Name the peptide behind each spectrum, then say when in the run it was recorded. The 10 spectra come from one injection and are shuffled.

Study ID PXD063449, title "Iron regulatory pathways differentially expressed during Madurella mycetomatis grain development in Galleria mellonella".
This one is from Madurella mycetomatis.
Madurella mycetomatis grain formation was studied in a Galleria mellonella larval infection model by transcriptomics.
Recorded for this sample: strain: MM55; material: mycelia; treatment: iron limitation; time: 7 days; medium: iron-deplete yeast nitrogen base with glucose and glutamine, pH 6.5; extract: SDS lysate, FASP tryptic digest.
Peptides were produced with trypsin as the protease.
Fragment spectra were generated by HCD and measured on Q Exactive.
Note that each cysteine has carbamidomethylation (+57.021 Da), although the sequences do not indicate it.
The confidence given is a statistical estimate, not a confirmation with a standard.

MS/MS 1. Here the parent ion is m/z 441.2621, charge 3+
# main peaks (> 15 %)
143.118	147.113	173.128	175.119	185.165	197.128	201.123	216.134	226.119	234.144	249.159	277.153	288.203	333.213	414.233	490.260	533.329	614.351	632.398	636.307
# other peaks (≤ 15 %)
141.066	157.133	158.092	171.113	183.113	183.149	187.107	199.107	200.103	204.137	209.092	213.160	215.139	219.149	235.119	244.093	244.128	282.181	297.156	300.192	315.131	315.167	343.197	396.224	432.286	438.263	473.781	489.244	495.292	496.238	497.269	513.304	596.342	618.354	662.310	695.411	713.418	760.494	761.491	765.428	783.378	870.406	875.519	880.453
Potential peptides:
  YLVADKVTVVSK | 99%
Marked peaks: 147.113 y1; 216.134 y2-H2O; 234.144 y2; 249.159 a2; 277.153 b2; 282.181 VTV-H2O internal; 300.192 VTV internal; 315.167 ADK internal; 333.213 y3; 343.197 DKV internal; 414.233 VADK internal; 432.286 y4; 438.263 y8++; 473.781 y9++; 533.329 y5; 632.398 y6; 760.494 y7; 875.519 y8
Eluted at 28.0 min

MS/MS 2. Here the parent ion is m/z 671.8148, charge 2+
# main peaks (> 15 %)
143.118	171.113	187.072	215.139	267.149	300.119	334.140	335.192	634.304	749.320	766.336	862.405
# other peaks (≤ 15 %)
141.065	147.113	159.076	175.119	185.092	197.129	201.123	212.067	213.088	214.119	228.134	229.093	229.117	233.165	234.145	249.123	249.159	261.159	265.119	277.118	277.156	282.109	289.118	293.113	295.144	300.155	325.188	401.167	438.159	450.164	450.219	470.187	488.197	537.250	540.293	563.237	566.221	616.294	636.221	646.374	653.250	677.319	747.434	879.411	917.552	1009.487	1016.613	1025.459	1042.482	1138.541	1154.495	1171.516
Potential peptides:
  GEFFLDPSDTSK | 99%
Marked peaks: 147.113 y1; 159.076 a2; 185.092 PS internal; 187.072 b2; 201.123 LD-CO internal; 213.088 DP internal; 229.117 LD internal; 233.165 FL-CO internal; 234.145 y2; 249.123 EF-CO internal; 261.159 FL internal; 267.149 FF-CO internal; 277.118 EF internal; 282.109 DPS-H2O internal; 295.144 FF internal; 300.119 DPS internal; 334.140 b3; 335.192 y3; 401.167 PSDT internal; 450.219 y4; 488.197 PSDTS internal; 537.250 y5; 616.294 y6-H2O; 634.304 y6; 1009.487 y9; 1138.541 y10-H2O
Eluted at 52.5 min

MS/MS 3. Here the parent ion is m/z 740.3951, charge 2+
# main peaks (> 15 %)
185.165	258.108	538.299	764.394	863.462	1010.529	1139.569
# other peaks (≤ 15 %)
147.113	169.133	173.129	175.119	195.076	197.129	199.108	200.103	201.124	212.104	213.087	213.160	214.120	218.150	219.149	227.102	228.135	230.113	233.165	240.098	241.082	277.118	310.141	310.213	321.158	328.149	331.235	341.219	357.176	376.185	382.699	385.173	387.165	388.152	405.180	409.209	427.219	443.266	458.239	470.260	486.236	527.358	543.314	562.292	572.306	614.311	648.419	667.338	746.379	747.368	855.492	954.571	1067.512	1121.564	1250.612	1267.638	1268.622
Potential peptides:
  LVQEFVPETVYR | 99%
Marked peaks: 169.133 VP-CO internal; 173.129 TV-CO internal; 175.119 y1; 185.165 a2; 197.129 VP internal; 199.108 PE-CO internal; 201.124 TV internal; 213.160 b2; 227.102 PE internal; 228.135 VQ internal; 230.113 QE-CO internal; 240.098 QE-H2O internal; 258.108 QE internal; 277.118 EF internal; 310.141 PET-H2O internal; 321.158 y2-NH3; 328.149 PET internal; 341.219 b3; 357.176 VQE internal; 376.185 EFV internal; 382.699 y6++; 427.219 VPET internal; 470.260 b4; 538.299 y4; 667.338 y5; 746.379 y6-H2O; 747.368 y6-NH3; 764.394 y6; 863.462 y7; 1010.529 y8; 1121.564 y9-H2O; 1139.569 y9; 1250.612 y10-NH3; 1267.638 y10
Eluted at 52.1 min

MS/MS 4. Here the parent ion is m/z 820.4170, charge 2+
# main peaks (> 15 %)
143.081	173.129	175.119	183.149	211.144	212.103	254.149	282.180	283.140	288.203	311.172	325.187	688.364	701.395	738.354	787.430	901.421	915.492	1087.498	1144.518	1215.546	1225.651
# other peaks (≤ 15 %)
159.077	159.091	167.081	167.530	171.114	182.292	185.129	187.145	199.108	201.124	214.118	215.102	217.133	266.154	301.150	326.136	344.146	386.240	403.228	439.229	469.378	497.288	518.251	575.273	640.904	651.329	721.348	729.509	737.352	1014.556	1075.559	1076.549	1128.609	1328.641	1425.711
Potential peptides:
  LTPLAGWYSNAAGYR | 99%
Marked peaks: 159.091 imm(W); 175.119 y1; 187.145 a2; 282.180 PLA internal; 651.329 y6; 738.354 y7; 901.421 y8; 1087.498 y9; 1144.518 y10; 1215.546 y11; 1328.641 y12
Eluted at 59.7 min

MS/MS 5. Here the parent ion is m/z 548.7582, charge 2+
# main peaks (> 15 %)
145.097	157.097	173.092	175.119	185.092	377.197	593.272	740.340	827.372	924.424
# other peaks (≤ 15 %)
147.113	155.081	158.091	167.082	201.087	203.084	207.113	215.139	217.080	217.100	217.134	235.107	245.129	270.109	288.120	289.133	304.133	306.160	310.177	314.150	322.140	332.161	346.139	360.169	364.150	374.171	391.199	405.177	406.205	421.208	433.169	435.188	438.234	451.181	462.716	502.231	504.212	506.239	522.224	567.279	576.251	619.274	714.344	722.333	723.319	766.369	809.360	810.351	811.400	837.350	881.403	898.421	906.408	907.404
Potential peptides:
  TAPSFSEAMR | 99%
Marked peaks: 145.097 a2; 155.081 b2-H2O; 157.097 PS-CO internal; 158.091 y1-NH3; 167.082 PS-H2O internal; 173.092 b2; 175.119 y1; 185.092 PS internal; 201.087 EA internal; 203.084 AM internal; 207.113 SF-CO internal; 217.080 SE internal; 235.107 SF internal; 270.109 SEA-H2O internal; 288.120 SEA internal; 289.133 y2-NH3; 306.160 y2; 314.150 PSF-H2O internal; 322.140 SFS internal; 332.161 PSF internal; 346.139 FSE-H2O internal; 360.169 y3-NH3; 364.150 FSE internal; 377.197 y3; 435.188 FSEA internal; 451.181 SFSE internal; 462.716 y8++; 506.239 y4; 576.251 y5-NH3; 593.272 y5; 619.274 PSFSEA internal; 722.333 y6-H2O; 723.319 y6-NH3; 740.340 y6; 809.360 y7-H2O; 810.351 y7-NH3; 827.372 y7; 906.408 y8-H2O; 907.404 y8-NH3; 924.424 y8
Eluted at 28.4 min

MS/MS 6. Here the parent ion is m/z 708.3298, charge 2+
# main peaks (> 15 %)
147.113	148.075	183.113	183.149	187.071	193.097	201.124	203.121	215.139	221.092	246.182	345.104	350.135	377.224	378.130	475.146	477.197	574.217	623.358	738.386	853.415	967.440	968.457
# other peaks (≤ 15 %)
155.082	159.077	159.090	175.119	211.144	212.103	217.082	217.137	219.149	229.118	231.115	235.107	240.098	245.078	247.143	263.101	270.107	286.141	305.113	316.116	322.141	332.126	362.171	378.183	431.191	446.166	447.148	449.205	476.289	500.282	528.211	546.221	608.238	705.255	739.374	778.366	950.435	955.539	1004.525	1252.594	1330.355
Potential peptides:
  YGEVNN[Deamidated]DFVMVK | 95%
Marked peaks: 147.113 y1; 159.077 GE-CO internal; 187.071 GE internal; 193.097 a2; 201.124 EV-CO internal; 203.121 VM-CO internal; 219.149 FV-CO internal; 221.092 b2; 229.118 EV internal; 231.115 VM internal; 235.107 DF-CO internal; 246.182 y2; 247.143 FV internal; 263.101 DF internal; 286.141 GEV internal; 322.141 a3; 332.126 b3-H2O; 345.104 NN[Deamidated]D internal; 350.135 b3; 362.171 DFV internal; 377.224 y3; 378.130 N[Deamidated]DF internal; 378.183 FVM internal; 431.191 b4-H2O; 449.205 b4; 476.289 y4; 477.197 N[Deamidated]DFV internal; 546.221 b5-NH3; 623.358 y5; 738.386 y6; 853.415 y7; 950.435 y8-NH3; 1252.594 y11
Eluted at 47.0 min

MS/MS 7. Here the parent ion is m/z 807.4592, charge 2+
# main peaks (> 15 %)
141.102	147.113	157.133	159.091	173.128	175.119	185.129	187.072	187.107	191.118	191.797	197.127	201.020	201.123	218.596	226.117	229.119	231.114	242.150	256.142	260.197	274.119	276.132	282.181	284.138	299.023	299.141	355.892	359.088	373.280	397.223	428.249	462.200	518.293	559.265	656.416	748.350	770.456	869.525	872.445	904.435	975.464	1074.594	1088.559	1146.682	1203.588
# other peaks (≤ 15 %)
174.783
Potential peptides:
  LAGEFQVVNPWLLK | 99%
Marked peaks: 147.113 y1; 157.133 a2; 159.091 imm(W); 185.129 b2; 242.150 b3; 260.197 y2; 373.280 y3; 397.223 PWL internal; 462.200 GEFQ internal; 656.416 y5; 770.456 y6; 869.525 y7
Eluted at 77.4 min

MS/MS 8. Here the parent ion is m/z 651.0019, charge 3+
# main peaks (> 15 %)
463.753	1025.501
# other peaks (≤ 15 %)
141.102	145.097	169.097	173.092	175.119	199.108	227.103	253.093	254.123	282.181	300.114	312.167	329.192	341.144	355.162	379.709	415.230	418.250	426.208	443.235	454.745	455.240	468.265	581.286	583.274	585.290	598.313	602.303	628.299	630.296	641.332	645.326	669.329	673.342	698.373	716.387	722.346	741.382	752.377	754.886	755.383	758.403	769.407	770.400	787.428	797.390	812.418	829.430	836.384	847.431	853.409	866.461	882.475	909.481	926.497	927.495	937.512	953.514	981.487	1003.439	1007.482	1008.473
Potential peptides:
  ATNRPEQLDPALCRPGR | 99%
Marked peaks: 141.102 PA-CO internal; 145.097 a2; 169.097 PA internal; 173.092 b2; 175.119 y1; 199.108 PE-CO internal; 227.103 PE internal; 282.181 PAL internal; 312.167 y3-NH3; 329.192 y3; 355.162 PEQ internal; 379.709 y6++; 415.230 y7++; 426.208 b4-NH3; 443.235 b4; 455.240 y8-NH3++; 463.753 y8++; 468.265 y4-NH3; 583.274 PEQLD internal; 598.313 PALCR internal; 628.299 y5-NH3; 641.332 a6; 645.326 y5; 669.329 b6; 741.382 y6-NH3; 754.886 y13++; 755.383 y13++ isotope; 758.403 y6; 797.390 b7; 812.418 y7-NH3; 909.481 y8-NH3; 926.497 y8; 1007.482 b9-H2O; 1008.473 b9-NH3; 1025.501 b9
Eluted at 22.0 min

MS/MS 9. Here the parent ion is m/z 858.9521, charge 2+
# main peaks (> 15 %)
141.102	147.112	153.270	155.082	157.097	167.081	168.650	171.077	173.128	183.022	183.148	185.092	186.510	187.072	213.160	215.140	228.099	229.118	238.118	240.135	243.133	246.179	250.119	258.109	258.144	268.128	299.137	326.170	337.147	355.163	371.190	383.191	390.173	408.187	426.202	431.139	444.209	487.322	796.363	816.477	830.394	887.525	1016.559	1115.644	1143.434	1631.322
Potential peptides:
  SAPSTSAVEASLEQIVK | 98%
Marked peaks: 147.112 y1; 238.118 b3-H2O; 240.135 SAV-H2O internal; 246.179 y2; 258.144 SAV internal; 371.190 LEQ internal; 426.202 b5-H2O; 444.209 b5; 487.322 y4; 816.477 y7; 830.394 b9; 887.525 y8; 1016.559 y9; 1115.644 y10
Eluted at 65.1 min

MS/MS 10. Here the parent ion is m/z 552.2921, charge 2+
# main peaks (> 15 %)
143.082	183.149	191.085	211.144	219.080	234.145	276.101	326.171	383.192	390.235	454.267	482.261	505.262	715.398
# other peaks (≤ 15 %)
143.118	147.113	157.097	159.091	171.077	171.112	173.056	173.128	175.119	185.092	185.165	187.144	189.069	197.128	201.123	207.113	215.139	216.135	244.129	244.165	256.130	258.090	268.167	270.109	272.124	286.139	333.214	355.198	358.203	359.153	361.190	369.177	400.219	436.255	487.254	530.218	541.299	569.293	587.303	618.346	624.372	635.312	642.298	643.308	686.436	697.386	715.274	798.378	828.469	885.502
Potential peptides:
  SMGLPLDGVSK | 99%
Marked peaks: 143.118 GL-CO internal; 147.113 y1; 157.097 GV internal; 171.112 GL internal; 173.056 DG internal; 183.149 LP-CO internal; 189.069 MG internal; 191.085 a2; 211.144 LP internal; 216.135 y2-H2O; 219.080 b2; 234.145 y2; 244.129 y5-H2O++; 258.090 b3-H2O; 268.167 GLP internal; 272.124 DGV internal; 276.101 b3; 286.139 LDG internal; 326.171 PLD internal; 333.214 y3; 358.203 y7++; 359.153 DGVS internal; 383.192 PLDG internal; 390.235 y4; 482.261 PLDGV internal; 487.254 y5-H2O; 505.262 y5; 569.293 PLDGVS internal; 618.346 y6; 697.386 y7-H2O; 715.398 y7; 885.502 y9
Eluted at 43.7 min